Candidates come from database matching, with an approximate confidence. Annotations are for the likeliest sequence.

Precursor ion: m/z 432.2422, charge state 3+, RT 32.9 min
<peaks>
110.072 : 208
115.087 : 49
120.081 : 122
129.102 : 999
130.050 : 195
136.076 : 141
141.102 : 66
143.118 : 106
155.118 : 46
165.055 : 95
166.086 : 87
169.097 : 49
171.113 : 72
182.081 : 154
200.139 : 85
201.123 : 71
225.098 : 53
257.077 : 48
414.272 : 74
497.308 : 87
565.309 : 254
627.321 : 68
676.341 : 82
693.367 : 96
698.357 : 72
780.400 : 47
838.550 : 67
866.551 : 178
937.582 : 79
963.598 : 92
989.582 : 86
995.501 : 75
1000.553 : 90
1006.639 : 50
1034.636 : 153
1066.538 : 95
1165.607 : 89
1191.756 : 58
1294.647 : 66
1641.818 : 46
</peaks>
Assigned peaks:
m/z 182.08: y1 +Y
m/z 565.31: y4 +NRI
m/z 693.37: y5 +Q
m/z 780.40: y6 +S
m/z 414.27: b4
m/z 1000.55: b9
m/z 676.34: y5-NH3
m/z 497.31: b5-H2O
m/z 136.08: immonium Y
Top candidate: KTIATSQNRIY - very high
Elemental formula: C56H95N17O18
Theoretical neutral mass: 1293.7041 Da
Precursor mass error: +0.5 ppm
Share of listed intensity explained: 22%
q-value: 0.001
Protein: Prohibitin-2 (PHB2, Q99623)
Residues: 262-272
Observed mass: 1293.705 Da

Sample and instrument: Organisms in this study: Homo sapiens and Human immunodeficiency virus 1. HLA class I-peptide complexes immunoprecipitated with W6/32 from infected cells, acid-eluted, RP-HPLC pre-fractionated into odd/even pools; nanoLC C18 60 min gradient, Q Exactive HF-X DDA, HCD. The peptides were analyzed without enzymatic digestion.